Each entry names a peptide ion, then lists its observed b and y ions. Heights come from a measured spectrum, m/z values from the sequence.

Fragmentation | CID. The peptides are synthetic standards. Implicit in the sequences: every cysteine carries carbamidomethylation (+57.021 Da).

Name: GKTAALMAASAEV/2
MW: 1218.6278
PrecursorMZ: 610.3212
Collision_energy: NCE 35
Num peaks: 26
186.1237 20 b2
247.1288 77 y2
287.1714 12 b3
318.1660 47 y3
337.1887 5 b7(2+)
358.2085 48 b4
405.1980 142 y4
408.2258 11 b9(2+)
429.2456 171 b5
451.7419 30 b10(2+)
476.2351 187 y5
487.2604 70 b11(2+)
542.3297 999 b6
547.2722 417 y6
551.7817 877 b12(2+)
673.3702 539 b7
678.3127 516 y7
744.4073 325 b8
791.3968 198 y8
815.4444 459 b9
862.4339 71 y9
902.4764 153 b10
933.4710 20 y10
973.5135 360 b11
1034.5187 48 y11
1102.5562 143 b12

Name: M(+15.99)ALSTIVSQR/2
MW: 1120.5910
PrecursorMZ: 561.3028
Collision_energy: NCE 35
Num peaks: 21
175.1190 13 y1
219.0798 281 b2
303.1775 70 y2
332.1638 454 b3
352.2085 1 y6(2+)
390.2096 434 y3
395.7245 2 y7(2+)
419.1959 103 b4
452.2665 13 y8(2+)
487.7851 3 y9(2+)
489.2780 441 y4
520.2436 70 b5
602.3621 206 y5
633.3276 120 b6
703.4097 294 y6
732.3961 148 b7
790.4418 999 y7
819.4280 26 b8
903.5258 320 y8
947.4866 27 b9
974.5629 22 y9

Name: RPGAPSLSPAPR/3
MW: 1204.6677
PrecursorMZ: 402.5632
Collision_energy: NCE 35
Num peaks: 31
156.0949 1 b3(2+)
172.1080 1 y3(2+)
175.1190 8 y1
191.6135 6 b4(2+)
220.6344 292 y4(2+)
240.1399 5 b5(2+)
254.1611 4 b2
264.1505 222 y5(2+)
272.1717 34 y2
283.6559 13 b6(2+)
311.1826 2 b3
320.6925 14 y6(2+)
340.1979 131 b7(2+)
343.2088 37 y3
382.2197 17 b4
383.7140 999 b8(2+)
412.7349 12 y8(2+)
432.2403 11 b9(2+)
440.2616 568 y4
448.2534 1 y9(2+)
467.7589 8 b10(2+)
476.7642 4 y10(2+)
479.2725 4 b5
516.2853 6 b11(2+)
525.2905 4 y11(2+)
527.2936 117 y5
566.3045 27 b6
640.3777 5 y6
679.3886 100 b7
727.4097 1 y7
766.4206 82 b8

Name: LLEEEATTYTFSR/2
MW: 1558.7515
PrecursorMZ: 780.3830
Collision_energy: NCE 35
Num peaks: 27
227.1754 51 b2
262.1510 133 y2
356.2180 72 b3
409.2194 350 y3
438.2165 4 y7(2+)
485.2606 155 b4
510.2671 808 y4
538.2563 54 y9(2+)
602.7776 6 y10(2+)
614.3032 233 b5
667.2990 247 y11(2+)
673.3304 922 y5
685.3403 364 b6
723.8410 85 y12(2+)
774.3781 544 y6
786.3880 14 b7
875.4258 999 y7
887.4357 229 b8
946.4629 791 y8
1050.4990 221 b9
1075.5055 442 y9
1151.5466 184 b10
1204.5481 355 y10
1298.6151 52 b11
1333.5907 340 y11
1385.6471 46 b12
1446.6747 8 y12

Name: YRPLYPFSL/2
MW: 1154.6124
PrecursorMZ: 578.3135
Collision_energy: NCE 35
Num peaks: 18
219.1339 89 y2
320.1717 126 b2
347.1896 1 b5(2+)
366.2024 8 y3
395.7159 29 b6(2+)
417.2245 4 b3
463.2551 857 y4
469.2502 57 b7(2+)
496.7818 3 y8(2+)
512.7662 505 b8(2+)
530.3085 97 b4
626.3184 88 y5
693.3719 999 b5
739.4025 1 y6
790.4246 6 b6
836.4553 178 y7
937.4930 220 b7
1024.5250 43 b8

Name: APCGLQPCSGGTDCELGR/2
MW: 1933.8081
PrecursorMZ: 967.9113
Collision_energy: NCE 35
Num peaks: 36
329.1278 24 b3
345.2245 21 y3
386.1493 13 b4
474.2671 10 y4
499.2333 78 b5
526.2273 2 y10(2+)
606.2426 2 y11(2+)
627.2919 293 b6
634.2977 143 y5
654.7690 18 y12(2+)
718.7983 3 y13(2+)
724.3447 7 b7
749.3246 31 y6
775.3403 1 y14(2+)
850.3723 20 y7
883.8664 93 y16(2+)
884.3753 93 b8
907.3938 34 y8
932.3928 113 y17(2+)
964.4153 1 y9
971.4073 1 b9
1028.4288 11 b10
1051.4473 68 y10
1085.4503 8 b11
1186.4979 9 b12
1211.4779 31 y11
1301.5249 60 b13
1308.5308 999 y12
1436.5892 67 y13
1461.5555 5 b14
1549.6733 7 y14
1590.5981 16 b15
1606.6948 38 y15
1703.6823 12 b16
1760.7036 4 b17
1766.7255 11 y16

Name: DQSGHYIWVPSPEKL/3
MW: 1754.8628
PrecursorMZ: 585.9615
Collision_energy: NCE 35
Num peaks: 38
195.1234 4 y3(2+)
244.0928 33 b2
260.1969 30 y2
263.1062 7 b5(2+)
287.1658 10 y5(2+)
331.1248 15 b3
335.6921 584 y6(2+)
385.2263 82 y7(2+)
388.1463 4 b4
389.2395 20 y3
401.1799 59 b7(2+)
478.2660 85 y8(2+)
486.2922 138 y4
494.2196 134 b8(2+)
525.2052 25 b5
534.8080 173 y9(2+)
543.7538 859 b9(2+)
573.3243 222 y5
592.2802 6 b10(2+)
616.3397 11 y10(2+)
635.7962 53 b11(2+)
670.3770 999 y6
684.3226 44 b12(2+)
684.8691 44 y11(2+)
713.3799 60 y12(2+)
748.8439 72 b13(2+)
756.8959 127 y13(2+)
769.4454 56 y7
801.3526 29 b7
812.8914 178 b14(2+)
820.9252 9 y14(2+)
955.5247 27 y8
987.4319 136 b8
1068.6088 4 y9
1086.5004 288 b9
1270.5851 1 b11
1368.7311 1 y11
1496.6804 3 b13

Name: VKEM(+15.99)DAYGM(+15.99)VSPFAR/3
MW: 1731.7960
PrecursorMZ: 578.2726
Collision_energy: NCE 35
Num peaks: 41
175.1190 36 y1
179.1103 1 b3(2+)
197.1159 11 y3(2+)
228.1707 28 b2
245.6423 152 y4(2+)
246.1561 152 y2
252.6280 1 b4(2+)
289.1583 86 y5(2+)
310.1414 7 b5(2+)
338.6925 16 y6(2+)
345.6600 2 b6(2+)
357.2133 20 b3
393.2245 70 y3
412.2102 112 y7(2+)
427.1917 37 b7(2+)
440.7209 190 y8(2+)
455.7024 33 b8(2+)
490.2773 999 y4
504.2487 44 b4
522.2526 258 y9(2+)
529.2201 588 b9(2+)
557.7711 168 y10(2+)
577.3093 2 y5
615.2846 23 y11(2+)
619.2756 33 b5
622.2703 589 b11(2+)
676.3777 412 y6
688.8023 10 y12(2+)
690.3127 110 b6
744.3309 39 b13(2+)
753.3236 325 y13(2+)
779.8494 30 b14(2+)
817.3711 28 y14(2+)
823.4131 50 y7
853.3760 192 b7
880.4346 43 y8
910.3975 81 b8
1043.4979 7 y9
1057.4329 104 b9
1156.5013 47 b10
1243.5333 29 b11

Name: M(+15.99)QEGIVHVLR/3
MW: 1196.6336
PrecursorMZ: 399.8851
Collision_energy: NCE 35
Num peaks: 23
175.1190 47 y1
194.1394 5 y3(2+)
262.6688 437 y4(2+)
276.1013 167 b2
288.2030 155 y2
312.2030 520 y5(2+)
368.7451 77 y6(2+)
387.2714 375 y3
397.2558 5 y7(2+)
405.1439 36 b3
406.1920 57 b7(2+)
455.7262 32 b8(2+)
461.7771 999 y8(2+)
462.1653 999 b4
512.2682 15 b9(2+)
524.3303 299 y4
525.8063 217 y9(2+)
575.2494 86 b5
623.3987 129 y5
674.3178 48 b6
736.4828 1 y6
793.5043 4 y7
811.3767 5 b7

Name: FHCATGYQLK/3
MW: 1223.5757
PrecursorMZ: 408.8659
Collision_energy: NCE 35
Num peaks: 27
143.0709 5 b2(2+)
147.1128 73 y1
223.0863 5 b3(2+)
258.6048 59 b4(2+)
260.1969 89 y2
276.1630 109 y4(2+)
285.1346 111 b2
304.6738 307 y5(2+)
309.1287 807 b5(2+)
337.6394 106 b6(2+)
355.1976 204 y6(2+)
388.2554 351 y3
390.7162 93 y7(2+)
419.1711 94 b7(2+)
445.1653 41 b3
470.7315 30 y8(2+)
483.2003 69 b8(2+)
516.2024 158 b4
539.7424 86 b9(2+)
551.3188 368 y4
608.3402 999 y5
617.2501 129 b5
674.2715 34 b6
709.3879 68 y6
780.4250 1 y7
837.3348 3 b7
965.3934 4 b8